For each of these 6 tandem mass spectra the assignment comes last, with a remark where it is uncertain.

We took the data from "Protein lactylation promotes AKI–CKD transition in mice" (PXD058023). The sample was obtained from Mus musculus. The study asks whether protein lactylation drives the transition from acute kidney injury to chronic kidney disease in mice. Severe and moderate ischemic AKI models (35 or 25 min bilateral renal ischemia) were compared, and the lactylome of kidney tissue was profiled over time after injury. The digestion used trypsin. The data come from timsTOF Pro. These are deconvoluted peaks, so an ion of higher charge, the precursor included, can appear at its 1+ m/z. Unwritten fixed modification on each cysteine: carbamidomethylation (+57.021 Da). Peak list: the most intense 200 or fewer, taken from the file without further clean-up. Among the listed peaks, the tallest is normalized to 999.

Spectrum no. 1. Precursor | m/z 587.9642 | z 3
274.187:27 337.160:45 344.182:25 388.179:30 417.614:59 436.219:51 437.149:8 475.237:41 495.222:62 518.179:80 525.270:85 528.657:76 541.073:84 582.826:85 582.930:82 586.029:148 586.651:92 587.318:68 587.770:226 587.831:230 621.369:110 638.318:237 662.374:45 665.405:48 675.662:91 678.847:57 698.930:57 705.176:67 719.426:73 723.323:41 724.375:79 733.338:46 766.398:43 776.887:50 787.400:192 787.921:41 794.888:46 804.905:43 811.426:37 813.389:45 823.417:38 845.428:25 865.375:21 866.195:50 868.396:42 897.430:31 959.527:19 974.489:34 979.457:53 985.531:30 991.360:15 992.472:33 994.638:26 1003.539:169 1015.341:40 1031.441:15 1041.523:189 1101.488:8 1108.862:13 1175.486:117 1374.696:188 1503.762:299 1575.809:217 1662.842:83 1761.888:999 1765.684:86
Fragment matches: y6+ at 845.428, y10++ at 638.318, y11+ at 1374.696, y13++ at 787.400, y13+++ at 525.270, b4+ at 388.179, b10+ at 974.489, y11-H2O++ at 678.847
Assignment: TSAQVSLTEGHK[hydroxyisobutyryl]FDR (prob. 35%); or something unlisted (prob. 65%)

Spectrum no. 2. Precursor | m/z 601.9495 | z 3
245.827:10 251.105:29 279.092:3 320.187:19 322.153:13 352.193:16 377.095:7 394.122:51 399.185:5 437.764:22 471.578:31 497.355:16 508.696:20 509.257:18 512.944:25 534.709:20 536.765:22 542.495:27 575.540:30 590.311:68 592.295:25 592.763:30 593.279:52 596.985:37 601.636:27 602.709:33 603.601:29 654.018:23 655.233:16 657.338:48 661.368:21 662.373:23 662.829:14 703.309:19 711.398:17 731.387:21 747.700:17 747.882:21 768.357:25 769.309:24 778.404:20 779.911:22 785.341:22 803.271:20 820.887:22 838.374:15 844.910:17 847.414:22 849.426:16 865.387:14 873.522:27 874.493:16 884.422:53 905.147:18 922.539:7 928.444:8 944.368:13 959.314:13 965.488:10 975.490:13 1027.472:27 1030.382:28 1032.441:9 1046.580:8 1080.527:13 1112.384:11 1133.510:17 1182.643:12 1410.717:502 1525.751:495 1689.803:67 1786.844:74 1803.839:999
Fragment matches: y4+ at 661.368, y6+ at 873.522, y10++ at 657.338, y11+ at 1410.717, y12+ at 1525.751, y12+++ at 509.257, y13++ at 844.910, b3+ at 394.122, b9+ at 1030.382, a2+ at 251.105, precursor+ at 1803.839
Assignment: DYDPMHGDVIK[hydroxyisobutyryl]HYK (prob. 65%); or DYDPMHGDVIKHYK[hydroxyisobutyryl] (prob. 20%); or something unlisted (prob. 15%)

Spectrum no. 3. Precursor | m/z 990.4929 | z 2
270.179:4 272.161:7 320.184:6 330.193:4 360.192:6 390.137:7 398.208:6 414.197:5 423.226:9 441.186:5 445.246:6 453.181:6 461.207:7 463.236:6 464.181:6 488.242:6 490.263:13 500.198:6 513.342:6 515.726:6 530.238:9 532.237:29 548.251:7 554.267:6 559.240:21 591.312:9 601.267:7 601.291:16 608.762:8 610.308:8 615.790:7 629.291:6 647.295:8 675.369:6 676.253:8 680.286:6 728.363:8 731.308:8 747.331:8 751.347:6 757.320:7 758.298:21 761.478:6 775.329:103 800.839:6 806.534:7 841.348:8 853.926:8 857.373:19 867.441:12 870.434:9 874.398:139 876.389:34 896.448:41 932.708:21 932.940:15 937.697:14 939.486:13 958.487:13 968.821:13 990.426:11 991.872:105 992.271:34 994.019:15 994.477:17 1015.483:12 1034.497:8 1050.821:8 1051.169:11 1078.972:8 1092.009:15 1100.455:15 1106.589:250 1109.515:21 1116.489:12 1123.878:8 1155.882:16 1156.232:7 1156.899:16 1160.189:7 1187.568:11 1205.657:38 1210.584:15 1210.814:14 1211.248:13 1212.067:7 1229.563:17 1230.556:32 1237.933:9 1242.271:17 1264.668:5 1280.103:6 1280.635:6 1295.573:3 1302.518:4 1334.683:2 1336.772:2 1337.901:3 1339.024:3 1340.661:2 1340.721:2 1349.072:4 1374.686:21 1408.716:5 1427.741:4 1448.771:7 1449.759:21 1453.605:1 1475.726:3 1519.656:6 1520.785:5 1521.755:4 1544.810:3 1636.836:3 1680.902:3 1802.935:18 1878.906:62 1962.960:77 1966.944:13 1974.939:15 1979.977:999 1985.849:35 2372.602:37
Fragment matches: y3+ at 423.226, y4+ at 554.267, y6+ at 896.448, y8+ at 1106.589, y9+ at 1205.657, y10+ at 1334.683, y14++ at 867.441, b4+ at 461.207, b5+ at 532.237, b7+ at 775.329, b8+ at 874.398, b7-H2O+ at 757.320, b7-NH3+ at 758.298, b8-NH3+ at 857.373, b12-H2O+ at 1408.716, a7+ at 747.331, precursor-CH4SO++ at 958.487, precursor+ at 1979.977, internal ANEV at 414.197
Assignment: VM[Oxidation]VDANEVPIQK[hydroxyisobutyryl]MFEK (prob. 25%); or VM[Oxidation]VDANEVPIQKMFEK[hydroxyisobutyryl] (prob. 10%); or something unlisted (prob. 65%)

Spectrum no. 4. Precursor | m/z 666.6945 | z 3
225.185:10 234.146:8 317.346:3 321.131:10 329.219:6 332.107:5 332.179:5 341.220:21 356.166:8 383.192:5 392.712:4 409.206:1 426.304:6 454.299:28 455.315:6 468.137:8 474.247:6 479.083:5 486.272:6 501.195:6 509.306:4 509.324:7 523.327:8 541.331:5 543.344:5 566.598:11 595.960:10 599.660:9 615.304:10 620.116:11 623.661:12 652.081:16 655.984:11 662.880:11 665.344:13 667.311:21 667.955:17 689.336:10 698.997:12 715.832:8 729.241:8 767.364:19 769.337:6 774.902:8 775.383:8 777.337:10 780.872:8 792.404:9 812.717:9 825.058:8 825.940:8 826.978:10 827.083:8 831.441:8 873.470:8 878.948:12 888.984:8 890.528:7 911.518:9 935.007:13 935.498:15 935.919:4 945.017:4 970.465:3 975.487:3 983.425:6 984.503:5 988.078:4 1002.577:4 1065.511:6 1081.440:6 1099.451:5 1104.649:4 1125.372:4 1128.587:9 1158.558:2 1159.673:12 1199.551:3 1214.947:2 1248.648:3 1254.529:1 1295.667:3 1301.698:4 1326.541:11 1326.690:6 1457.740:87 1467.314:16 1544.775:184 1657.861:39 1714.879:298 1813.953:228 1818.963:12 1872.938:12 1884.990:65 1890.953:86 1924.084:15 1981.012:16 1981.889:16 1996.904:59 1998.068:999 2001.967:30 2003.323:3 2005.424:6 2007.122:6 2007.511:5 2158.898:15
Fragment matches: y2+ at 234.146, y6+ at 767.364, y13+ at 1457.740, y14+ at 1544.775, y15+ at 1657.861, y16+ at 1714.879, y17+ at 1813.953, y18+ at 1884.990, b4+ at 341.220, b5+ at 454.299, b6+ at 541.331, b6-H2O+ at 523.327, precursor+ at 1998.068
Assignment: IAVGISGAIQHLAGM[Oxidation]K[hydroxyisobutyryl]DSK (prob. 40%); or something unlisted (prob. 60%)

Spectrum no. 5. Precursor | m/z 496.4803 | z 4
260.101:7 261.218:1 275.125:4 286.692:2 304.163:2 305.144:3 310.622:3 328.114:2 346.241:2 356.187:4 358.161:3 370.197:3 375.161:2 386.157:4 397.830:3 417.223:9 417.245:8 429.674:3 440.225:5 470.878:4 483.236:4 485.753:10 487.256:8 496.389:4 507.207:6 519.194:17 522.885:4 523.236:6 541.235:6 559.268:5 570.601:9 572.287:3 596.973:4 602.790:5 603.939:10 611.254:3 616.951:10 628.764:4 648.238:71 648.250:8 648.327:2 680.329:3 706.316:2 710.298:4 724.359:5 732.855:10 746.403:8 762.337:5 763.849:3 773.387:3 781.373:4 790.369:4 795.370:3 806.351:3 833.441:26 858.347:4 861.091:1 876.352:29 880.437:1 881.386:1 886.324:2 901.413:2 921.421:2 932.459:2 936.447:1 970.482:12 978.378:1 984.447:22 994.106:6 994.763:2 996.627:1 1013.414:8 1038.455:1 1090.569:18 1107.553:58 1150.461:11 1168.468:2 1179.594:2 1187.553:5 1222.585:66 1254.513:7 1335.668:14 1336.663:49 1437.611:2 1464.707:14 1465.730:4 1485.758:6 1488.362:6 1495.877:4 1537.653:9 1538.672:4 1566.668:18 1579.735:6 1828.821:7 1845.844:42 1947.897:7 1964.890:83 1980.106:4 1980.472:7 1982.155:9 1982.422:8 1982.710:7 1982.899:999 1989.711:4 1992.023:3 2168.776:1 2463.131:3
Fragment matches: y2+ at 304.163, y3+ at 417.245, y5+ at 746.403, y6+ at 833.441, y6++ at 417.223, y7+ at 970.482, y7++ at 485.753, y8+ at 1107.553, y9+ at 1222.585, y10+ at 1335.668, y11+ at 1464.707, y11++ at 732.855, y12+ at 1579.735, y12++ at 790.369, y14+ at 1845.844, b2+ at 275.125, b4+ at 519.194, b4++ at 260.101, b5+ at 648.238, b7+ at 876.352, b8+ at 1013.414, b8++ at 507.207, b9+ at 1150.461, b11+ at 1437.611, b12+ at 1566.668, b12+++ at 522.885, y9-H2O++ at 602.790, y11-NH3++ at 724.359, y12-H2O++ at 781.373, y14-NH3+ at 1828.821, b3-H2O+ at 386.157, b7-H2O+ at 858.347, b7-H2O++ at 429.674, b11-H2O++ at 710.298, a12+ at 1538.672, precursor+ at 1982.899, internal DEI at 358.161
Assignment: HHEDEIDHHSK[Lactyl]EIER (prob. 80%); or something unlisted (prob. 20%)

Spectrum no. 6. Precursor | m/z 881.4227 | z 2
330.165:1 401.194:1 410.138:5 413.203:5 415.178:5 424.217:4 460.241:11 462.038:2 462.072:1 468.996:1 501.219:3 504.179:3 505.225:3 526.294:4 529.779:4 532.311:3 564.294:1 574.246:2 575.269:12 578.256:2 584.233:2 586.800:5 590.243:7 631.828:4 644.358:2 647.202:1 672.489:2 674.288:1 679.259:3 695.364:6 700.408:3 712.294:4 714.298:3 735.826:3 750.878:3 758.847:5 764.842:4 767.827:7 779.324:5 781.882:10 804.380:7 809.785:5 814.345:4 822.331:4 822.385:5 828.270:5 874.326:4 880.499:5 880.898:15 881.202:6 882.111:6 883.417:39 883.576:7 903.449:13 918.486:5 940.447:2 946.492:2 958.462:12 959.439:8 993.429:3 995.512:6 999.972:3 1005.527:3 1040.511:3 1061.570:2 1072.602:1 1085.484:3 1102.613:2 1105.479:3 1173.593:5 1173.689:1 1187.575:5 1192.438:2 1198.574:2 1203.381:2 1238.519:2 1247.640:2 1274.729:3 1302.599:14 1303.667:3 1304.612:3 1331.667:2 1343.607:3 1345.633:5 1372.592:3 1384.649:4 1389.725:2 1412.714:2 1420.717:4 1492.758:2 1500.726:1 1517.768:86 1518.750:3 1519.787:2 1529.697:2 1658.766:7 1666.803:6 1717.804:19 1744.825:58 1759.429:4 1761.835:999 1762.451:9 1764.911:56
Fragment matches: y4+ at 460.241, y5+ at 575.269, y8+ at 958.462, y9++ at 586.800, y11+ at 1420.717, y12+ at 1517.768, b5+ at 590.243, b6+ at 804.380, b7+ at 903.449, b8+ at 1040.511, b9+ at 1187.575, b10+ at 1302.599, y8-H2O+ at 940.447, y12-NH3++ at 750.878, precursor+ at 1761.835
Assignment: EDPTFK[hydroxyisobutyryl]VHFDPESK (prob. 35%); or something unlisted (prob. 65%)